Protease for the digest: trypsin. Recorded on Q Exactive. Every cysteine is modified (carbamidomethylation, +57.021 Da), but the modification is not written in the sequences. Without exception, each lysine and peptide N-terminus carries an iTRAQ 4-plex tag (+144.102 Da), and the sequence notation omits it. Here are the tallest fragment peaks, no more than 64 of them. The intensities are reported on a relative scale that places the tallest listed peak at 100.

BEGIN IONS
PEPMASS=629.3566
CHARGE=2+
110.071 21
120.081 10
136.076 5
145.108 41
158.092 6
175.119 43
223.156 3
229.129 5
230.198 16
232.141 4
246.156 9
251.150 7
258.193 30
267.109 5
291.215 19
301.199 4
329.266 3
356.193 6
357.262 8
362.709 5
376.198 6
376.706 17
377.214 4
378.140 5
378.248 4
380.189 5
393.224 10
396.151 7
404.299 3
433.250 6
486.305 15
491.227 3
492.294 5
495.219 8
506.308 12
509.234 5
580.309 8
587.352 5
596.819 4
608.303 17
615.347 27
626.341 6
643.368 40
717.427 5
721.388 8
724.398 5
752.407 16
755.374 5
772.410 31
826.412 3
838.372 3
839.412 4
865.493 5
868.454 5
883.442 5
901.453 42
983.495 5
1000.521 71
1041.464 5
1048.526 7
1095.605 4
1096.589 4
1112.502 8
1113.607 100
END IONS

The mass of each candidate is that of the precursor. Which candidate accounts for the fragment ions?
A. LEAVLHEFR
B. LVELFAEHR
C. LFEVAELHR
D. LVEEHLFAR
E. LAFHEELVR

The answer is D.

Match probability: 99%
Peaks accounted for:
m/z 175.119: y_1
m/z 246.156: y_2
m/z 393.224: y_3
m/z 506.308: y_4
m/z 643.368: y_5
m/z 772.410: y_6
m/z 901.453: y_7
m/z 1000.521: y_8
m/z 258.193: b_1
m/z 357.262: b_2
m/z 486.305: b_3
m/z 615.347: b_4
m/z 752.407: b_5
m/z 376.706: b_5²⁺
m/z 865.493: b_6
m/z 433.250: b_6²⁺
m/z 158.092: y_1-NH3
m/z 229.129: y_2-NH3
m/z 376.198: y_3-NH3
m/z 626.341: y_5-NH3
m/z 883.442: y_7-H2O
m/z 983.495: y_8-NH3
m/z 230.198: a_1
m/z 329.266: a_2
m/z 587.352: a_4
m/z 223.156: int. HL-CO
m/z 251.150: int. HL
m/z 267.109: int. EH
m/z 378.140: int. EEH-H2O
m/z 396.151: int. EEH
m/z 495.219: int. VEEH
m/z 509.234: int. EEHL
m/z 110.071: H immonium
m/z 120.081: F immonium
m/z 145.108: intact tag